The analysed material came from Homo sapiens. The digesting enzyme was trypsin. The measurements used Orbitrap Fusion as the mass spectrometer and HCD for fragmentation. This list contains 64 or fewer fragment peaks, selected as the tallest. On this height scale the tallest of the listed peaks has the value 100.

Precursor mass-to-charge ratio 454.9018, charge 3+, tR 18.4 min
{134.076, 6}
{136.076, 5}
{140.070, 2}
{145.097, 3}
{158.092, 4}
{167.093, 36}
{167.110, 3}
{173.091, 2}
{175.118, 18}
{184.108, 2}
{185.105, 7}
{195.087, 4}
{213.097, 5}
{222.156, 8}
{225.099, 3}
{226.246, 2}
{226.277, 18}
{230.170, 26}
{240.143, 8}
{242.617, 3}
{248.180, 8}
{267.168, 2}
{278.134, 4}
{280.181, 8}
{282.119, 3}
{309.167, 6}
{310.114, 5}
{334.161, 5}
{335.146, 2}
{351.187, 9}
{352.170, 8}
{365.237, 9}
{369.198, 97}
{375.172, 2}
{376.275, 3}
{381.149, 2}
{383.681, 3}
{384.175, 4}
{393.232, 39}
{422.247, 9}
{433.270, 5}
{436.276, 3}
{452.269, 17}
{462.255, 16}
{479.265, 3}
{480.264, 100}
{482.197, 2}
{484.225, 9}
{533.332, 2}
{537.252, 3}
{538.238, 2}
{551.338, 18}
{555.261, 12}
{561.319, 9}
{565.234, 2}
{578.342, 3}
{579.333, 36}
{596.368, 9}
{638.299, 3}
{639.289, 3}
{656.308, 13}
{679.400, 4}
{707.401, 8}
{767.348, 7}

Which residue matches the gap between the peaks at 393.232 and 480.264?
Taking the difference yields 87.032, in agreement with serine (S), residue mass 87.032.

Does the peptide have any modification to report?
Yes. The peptide carries the following: a TMT 6/10/11-plex tag on the N-terminus and carbamidomethylation on H8.

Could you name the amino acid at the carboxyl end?
Arginine, written R.

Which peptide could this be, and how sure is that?
(+229.16)-YSVQTADH(+57.02)R
Assignment confidence: very likely
Alternatives: n/a

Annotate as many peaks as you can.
{"480.26": "b2", "369.20": "y2", "393.23": "b1", "579.33": "b3", "230.17": "whole tag", "175.12": "y1", "551.34": "a3", "452.27": "a2", "462.26": "b2-H2O", "656.31": "y5", "555.26": "y4", "484.23": "y3", "351.19": "y2-H2O", "561.32": "b3-H2O", "365.24": "a1", "352.17": "y2-NH3", "185.11": "y2^2", "767.35": "y6-NH3", "310.11": "int DH(+57.02)", "136.08": "imm Y", "384.18": "y6-NH3^2", "278.13": "y4^2", "158.09": "y1-NH3", "638.30": "y5-H2O", "282.12": "int DH(+57.02)-CO", "242.62": "y3^2", "639.29": "y5-NH3", "145.10": "int TA-CO", "383.68": "y6-H2O^2", "537.25": "y4-H2O", "381.15": "int ADH(+57.02)", "538.24": "y4-NH3", "482.20": "int TADH(+57.02)", "173.09": "int TA"}

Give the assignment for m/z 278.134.
Ion: y4^2. m/z: 278.134. Corresponds to the last 4 residues (ADHR), charge 2+.